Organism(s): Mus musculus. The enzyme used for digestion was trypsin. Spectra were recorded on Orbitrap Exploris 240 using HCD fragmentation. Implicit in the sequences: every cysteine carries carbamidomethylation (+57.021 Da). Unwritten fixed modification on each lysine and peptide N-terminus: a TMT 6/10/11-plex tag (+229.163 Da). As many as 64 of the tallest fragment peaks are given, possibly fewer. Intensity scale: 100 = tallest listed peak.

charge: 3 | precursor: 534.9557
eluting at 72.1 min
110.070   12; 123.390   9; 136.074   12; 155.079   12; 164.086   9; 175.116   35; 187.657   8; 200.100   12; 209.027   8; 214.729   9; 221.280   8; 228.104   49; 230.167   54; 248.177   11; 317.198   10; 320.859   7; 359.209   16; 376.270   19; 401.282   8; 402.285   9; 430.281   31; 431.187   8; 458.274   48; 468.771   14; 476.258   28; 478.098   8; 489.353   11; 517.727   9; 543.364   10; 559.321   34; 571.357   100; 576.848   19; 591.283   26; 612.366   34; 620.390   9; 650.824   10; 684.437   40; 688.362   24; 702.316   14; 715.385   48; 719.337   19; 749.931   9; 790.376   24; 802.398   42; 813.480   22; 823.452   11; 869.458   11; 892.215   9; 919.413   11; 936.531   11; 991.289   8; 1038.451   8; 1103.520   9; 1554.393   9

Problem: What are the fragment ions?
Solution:
175.116 y1
200.100 int AQ
230.167 whole tag
359.209 b1
430.281 a2
458.274 b2
476.258 y4
543.364 a3
571.357 b3
591.283 y5
684.437 b4
702.316 y6-NH3
719.337 y6
790.376 y7
813.480 b5
919.413 y8

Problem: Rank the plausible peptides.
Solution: EVLLEAQDMAVR [almost certain, 99%]